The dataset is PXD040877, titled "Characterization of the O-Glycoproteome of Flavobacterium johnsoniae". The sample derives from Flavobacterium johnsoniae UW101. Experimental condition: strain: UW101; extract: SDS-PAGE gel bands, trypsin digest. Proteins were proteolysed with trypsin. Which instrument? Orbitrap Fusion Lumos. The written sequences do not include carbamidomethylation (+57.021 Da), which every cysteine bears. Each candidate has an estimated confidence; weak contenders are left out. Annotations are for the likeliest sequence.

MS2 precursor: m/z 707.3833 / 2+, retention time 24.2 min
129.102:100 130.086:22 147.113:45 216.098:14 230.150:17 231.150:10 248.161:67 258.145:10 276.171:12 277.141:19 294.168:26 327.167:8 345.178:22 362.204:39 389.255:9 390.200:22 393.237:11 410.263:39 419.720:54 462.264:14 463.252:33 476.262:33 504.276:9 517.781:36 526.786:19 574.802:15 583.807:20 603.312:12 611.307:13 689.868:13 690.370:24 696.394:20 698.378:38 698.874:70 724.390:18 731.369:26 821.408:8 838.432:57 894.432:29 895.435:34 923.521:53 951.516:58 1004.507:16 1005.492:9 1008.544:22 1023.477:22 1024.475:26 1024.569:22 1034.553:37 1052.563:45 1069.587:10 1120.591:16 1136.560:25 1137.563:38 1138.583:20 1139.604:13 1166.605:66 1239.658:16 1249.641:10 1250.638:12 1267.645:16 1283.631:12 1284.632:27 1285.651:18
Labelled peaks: 147.11 -> y1 +K | 248.16 -> y2 +T | 362.20 -> y3 +N | 463.25 -> y4 +T | 1120.59 -> y9 | 294.17 -> b2 +HR | 393.24 -> b3 +V | 611.31 -> b4 +W(+31.99) | 724.39 -> b5 +I | 838.43 -> b6 +N | 419.72 -> b6^2 | 951.52 -> b7 +L | 476.26 -> b7^2 | 1052.56 -> b8 +T | 526.79 -> b8^2 | 1166.61 -> b9 +N | 583.81 -> b9^2 | 1267.65 -> b10 +T | 129.10 -> y1-H2O | 130.09 -> y1-NH3 | 230.15 -> y2-H2O | 345.18 -> y3-NH3 | 1004.51 -> y8-NH3 | 277.14 -> b2-NH3 | 821.41 -> b6-NH3 | 1034.55 -> b8-H2O | 517.78 -> b8-H2O^2 | 574.80 -> b9-H2O^2 | 1249.64 -> b10-H2O | 1250.64 -> b10-NH3 | 696.39 -> a5 | 923.52 -> a7 | 1024.57 -> a8 | 1239.66 -> a10 | 698.38 -> prec-H2O^2 | 698.87 -> prec-NH3^2 | 216.10 -> int. TN
Possible peptides:
1) HRVW(+31.99)INLTNTK (0.90)
Modifications: dioxidation on W4; Calculated mass: 1412.7524 Da; Precursor error: -0.3 ppm; Backbone bonds with an ion: 9 of 10; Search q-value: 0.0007; Source protein: T9SS type A sorting domain-containing protein (Fjoh_3108, A5FF99); Observed mass: 1412.752 Da